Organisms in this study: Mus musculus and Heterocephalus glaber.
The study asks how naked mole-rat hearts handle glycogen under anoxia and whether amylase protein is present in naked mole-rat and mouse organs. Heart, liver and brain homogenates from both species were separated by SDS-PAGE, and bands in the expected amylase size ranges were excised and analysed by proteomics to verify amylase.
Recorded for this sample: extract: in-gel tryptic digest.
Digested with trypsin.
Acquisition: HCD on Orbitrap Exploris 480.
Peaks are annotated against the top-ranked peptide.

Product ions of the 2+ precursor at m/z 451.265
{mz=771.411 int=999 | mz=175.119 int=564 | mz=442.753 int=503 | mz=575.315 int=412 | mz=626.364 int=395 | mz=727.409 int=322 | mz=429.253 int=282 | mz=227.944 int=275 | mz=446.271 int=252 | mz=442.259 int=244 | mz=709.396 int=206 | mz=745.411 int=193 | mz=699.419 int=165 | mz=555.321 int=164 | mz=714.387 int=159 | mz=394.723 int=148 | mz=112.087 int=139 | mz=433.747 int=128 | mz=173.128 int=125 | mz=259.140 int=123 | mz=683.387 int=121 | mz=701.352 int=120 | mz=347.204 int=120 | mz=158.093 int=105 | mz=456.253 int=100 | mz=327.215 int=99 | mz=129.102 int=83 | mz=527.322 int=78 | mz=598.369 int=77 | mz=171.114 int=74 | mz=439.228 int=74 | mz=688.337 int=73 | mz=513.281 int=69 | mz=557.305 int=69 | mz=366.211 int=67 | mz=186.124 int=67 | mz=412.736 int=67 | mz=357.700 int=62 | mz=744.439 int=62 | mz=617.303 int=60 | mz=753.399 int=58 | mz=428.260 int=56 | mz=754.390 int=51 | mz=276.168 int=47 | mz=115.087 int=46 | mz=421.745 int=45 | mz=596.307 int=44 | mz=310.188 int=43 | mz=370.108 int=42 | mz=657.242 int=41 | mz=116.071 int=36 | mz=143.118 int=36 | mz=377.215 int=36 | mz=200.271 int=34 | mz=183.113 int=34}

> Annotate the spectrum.
175.12 = y1 | 276.17 = y2 | 347.20 = y3 | 446.27 = y4 | 575.32 = y5 | 366.21 = y6++ | 394.72 = y7++ | 171.11 = b2 | 327.22 = b3 | 456.25 = b4 | 555.32 = b5 | 626.36 = b6 | 727.41 = b7 | 158.09 = y1-NH3 | 259.14 = y2-NH3 | 428.26 = y4-H2O | 557.31 = y5-H2O | 714.39 = y6-NH3 | 357.70 = y6-NH3++ | 771.41 = y7-NH3 | 310.19 = b3-NH3 | 439.23 = b4-NH3 | 709.40 = b7-H2O | 143.12 = a2 | 598.37 = a6 | 699.42 = a7 | 442.26 = precursor-H2O++ | 442.75 = precursor-NH3++ | 112.09 = Imm-R-NH3

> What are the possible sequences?
IGREVATR - 0.99

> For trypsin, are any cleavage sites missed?
1 (after R3).

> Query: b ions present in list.
b2, b3, b4, b5, b6 and b7.

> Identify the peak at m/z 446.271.
The identity of the m/z 446.271 peak is y4: the last 4 residues (VATR), charge 1+.

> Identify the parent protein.
D-3-phosphoglycerate dehydrogenase (Phgdh, Q61753, Mus musculus), residues 156 to 163.